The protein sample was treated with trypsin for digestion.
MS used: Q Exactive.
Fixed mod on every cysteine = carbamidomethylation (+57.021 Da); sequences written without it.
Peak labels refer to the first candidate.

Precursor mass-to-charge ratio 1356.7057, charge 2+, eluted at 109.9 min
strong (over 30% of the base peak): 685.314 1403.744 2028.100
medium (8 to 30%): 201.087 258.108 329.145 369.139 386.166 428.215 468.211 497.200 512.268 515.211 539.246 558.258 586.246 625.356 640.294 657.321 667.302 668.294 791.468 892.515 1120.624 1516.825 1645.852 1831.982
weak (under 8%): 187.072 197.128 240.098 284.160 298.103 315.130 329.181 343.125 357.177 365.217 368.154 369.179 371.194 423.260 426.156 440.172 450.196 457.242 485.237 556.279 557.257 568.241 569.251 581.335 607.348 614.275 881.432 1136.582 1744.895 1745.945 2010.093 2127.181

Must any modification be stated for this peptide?
Modifications to report: none.

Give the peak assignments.
423.26 y3 +YLK | 581.34 y5 +SA | 791.47 y7 +PL | 892.52 y8 +T | 1120.62 y10 +LD | 1403.74 y13 +PAD | 1516.83 y14 +L | 1645.85 y15 +E | 1831.98 y17 +SV | 2028.10 y19 +PV | 2127.18 y20 +V | 201.09 b2 +AE | 329.15 b3 +Q | 386.17 b4 +G | 515.21 b5 +E | 586.25 b6 +A | 685.31 b7 +V | 881.43 b9 +PV | 2010.09 y19-H2O | 368.15 b4-H2O | 369.14 b4-NH3 | 497.20 b5-H2O | 568.24 b6-H2O | 667.30 b7-H2O | 668.29 b7-NH3 | 657.32 a7 | 187.07 internal GE | 197.13 internal VP | 240.10 internal EQ-H2O | 258.11 internal EQ | 284.16 internal PVS | 315.13 internal EQG | 357.18 internal GEAV | 512.27 internal PVSVE | 625.36 internal PVSVEL

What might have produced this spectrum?
AEQGEAVPVSVELPADLDTPLSAYLK
Reliability: confident

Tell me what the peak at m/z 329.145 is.
m/z 329.145 = b3; the first 3 residues (AEQ), charge 1+.

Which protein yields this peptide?
Anthranilate synthase, component I (MXAN_6072, Q1CZG6), residues 14 to 39.

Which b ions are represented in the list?
b2, b3, b4, b5, b6, b7 and b9.

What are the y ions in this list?
y3, y5, y7, y8, y10, y13, y14, y15, y17, y19 and y20.